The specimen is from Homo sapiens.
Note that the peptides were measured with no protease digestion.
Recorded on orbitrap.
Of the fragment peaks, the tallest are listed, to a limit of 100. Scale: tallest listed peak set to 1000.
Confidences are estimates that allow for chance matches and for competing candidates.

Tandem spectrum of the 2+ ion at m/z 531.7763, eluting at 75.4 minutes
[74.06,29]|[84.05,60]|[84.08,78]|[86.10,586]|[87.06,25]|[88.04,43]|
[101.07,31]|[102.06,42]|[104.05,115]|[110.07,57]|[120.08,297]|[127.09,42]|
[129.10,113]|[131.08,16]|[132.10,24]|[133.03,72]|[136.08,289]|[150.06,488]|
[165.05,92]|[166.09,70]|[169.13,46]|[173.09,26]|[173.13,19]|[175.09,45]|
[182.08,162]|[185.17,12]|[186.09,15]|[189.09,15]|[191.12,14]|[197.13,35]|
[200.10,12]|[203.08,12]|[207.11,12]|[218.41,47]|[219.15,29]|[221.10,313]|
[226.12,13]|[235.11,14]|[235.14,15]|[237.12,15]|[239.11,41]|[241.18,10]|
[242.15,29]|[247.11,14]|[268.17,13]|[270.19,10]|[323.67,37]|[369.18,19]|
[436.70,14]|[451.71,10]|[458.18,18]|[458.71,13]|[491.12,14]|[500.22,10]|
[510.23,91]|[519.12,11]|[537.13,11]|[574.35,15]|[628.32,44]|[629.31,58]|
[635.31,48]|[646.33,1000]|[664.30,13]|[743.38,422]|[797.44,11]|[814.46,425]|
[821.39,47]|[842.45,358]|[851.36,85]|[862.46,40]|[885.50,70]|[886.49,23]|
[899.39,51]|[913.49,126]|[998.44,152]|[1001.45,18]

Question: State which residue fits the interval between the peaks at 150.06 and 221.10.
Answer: For a gap of 71.04, the match is alanine (A), with residue mass 71.04.

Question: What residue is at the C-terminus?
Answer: Methionine, symbol M.

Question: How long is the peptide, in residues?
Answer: The peptide has 9 residues.

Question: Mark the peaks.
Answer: 150.06 [y1+] | 221.10 [y2+] | 270.19 [b2+] | 646.33 [b5+] | 323.67 [b5++] | 743.38 [b6+] | 842.45 [b7+] | 913.49 [b8+] | 203.08 [y2-H2O+] | 628.32 [b5-H2O+] | 629.31 [b5-NH3+] | 814.46 [a7+] | 885.50 [a8+] | 169.13 [PV-CO internal] | 197.13 [PV internal] | 268.17 [PVA internal] | 86.10 [immonium L/I] | 87.06 [immonium N] | 88.04 [immonium D] | 104.05 [immonium M] | 120.08 [immonium F]

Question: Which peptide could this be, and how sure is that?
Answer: RLFNDPVAM, secure, 98%